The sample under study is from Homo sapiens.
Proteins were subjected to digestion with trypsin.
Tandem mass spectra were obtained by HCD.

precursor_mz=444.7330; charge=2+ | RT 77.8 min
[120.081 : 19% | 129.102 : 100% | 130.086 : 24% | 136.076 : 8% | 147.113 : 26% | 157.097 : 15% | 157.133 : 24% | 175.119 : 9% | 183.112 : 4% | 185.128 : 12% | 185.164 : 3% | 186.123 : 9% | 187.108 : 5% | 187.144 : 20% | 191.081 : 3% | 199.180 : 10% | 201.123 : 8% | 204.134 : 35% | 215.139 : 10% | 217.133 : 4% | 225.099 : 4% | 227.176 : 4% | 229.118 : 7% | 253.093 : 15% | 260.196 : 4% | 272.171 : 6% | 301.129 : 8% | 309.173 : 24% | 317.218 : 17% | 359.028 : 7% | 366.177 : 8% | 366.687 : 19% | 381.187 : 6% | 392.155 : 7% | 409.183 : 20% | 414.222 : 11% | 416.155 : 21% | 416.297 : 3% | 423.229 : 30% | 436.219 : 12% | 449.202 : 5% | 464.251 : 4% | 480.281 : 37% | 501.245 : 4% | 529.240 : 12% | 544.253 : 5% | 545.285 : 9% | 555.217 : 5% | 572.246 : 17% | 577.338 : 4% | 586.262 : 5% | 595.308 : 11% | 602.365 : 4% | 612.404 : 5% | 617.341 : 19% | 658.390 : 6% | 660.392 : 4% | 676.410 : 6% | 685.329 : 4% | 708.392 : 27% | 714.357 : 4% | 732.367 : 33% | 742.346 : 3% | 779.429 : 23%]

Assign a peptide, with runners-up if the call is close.
(carb)-IDHYLGK
Confidence in the match: highly likely

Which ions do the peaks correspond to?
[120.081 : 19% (?) | 129.102 : 100% (a1) | 130.086 : 24% (y1-NH3) | 136.076 : 8% (Imm-Y) | 147.113 : 26% (y1) | 157.097 : 15% (b1) | 157.133 : 24% (?) | 175.119 : 9% (?) | 183.112 : 4% (?) | 185.128 : 12% (?) | 185.164 : 3% (?) | 186.123 : 9% (y2-H2O) | 187.108 : 5% (y2-NH3) | 187.144 : 20% (?) | 191.081 : 3% (?) | 199.180 : 10% (?) | 201.123 : 8% (?) | 204.134 : 35% (y2) | 215.139 : 10% (?) | 217.133 : 4% (?) | 225.099 : 4% (internal DH-CO) | 227.176 : 4% (?) | 229.118 : 7% (?) | 253.093 : 15% (internal DH) | 260.196 : 4% (?) | 272.171 : 6% (?) | 301.129 : 8% (internal HY) | 309.173 : 24% (y5++) | 317.218 : 17% (y3) | 359.028 : 7% (?) | 366.177 : 8% (?) | 366.687 : 19% (y6++) | 381.187 : 6% (a3) | 392.155 : 7% (?) | 409.183 : 20% (b3) | 414.222 : 11% (?) | 416.155 : 21% (internal DHY) | 416.297 : 3% (?) | 423.229 : 30% (?) | 436.219 : 12% (parent-NH3++) | 449.202 : 5% (?) | 464.251 : 4% (?) | 480.281 : 37% (y4) | 501.245 : 4% (?) | 529.240 : 12% (internal DHYL) | 544.253 : 5% (a4) | 545.285 : 9% (?) | 555.217 : 5% (?) | 572.246 : 17% (b4) | 577.338 : 4% (?) | 586.262 : 5% (?) | 595.308 : 11% (?) | 602.365 : 4% (?) | 612.404 : 5% (?) | 617.341 : 19% (y5) | 658.390 : 6% (?) | 660.392 : 4% (?) | 676.410 : 6% (?) | 685.329 : 4% (b5) | 708.392 : 27% (?) | 714.357 : 4% (y6-H2O) | 732.367 : 33% (y6) | 742.346 : 3% (b6) | 779.429 : 23% (?)]

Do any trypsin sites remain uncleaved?
Zero missed sites.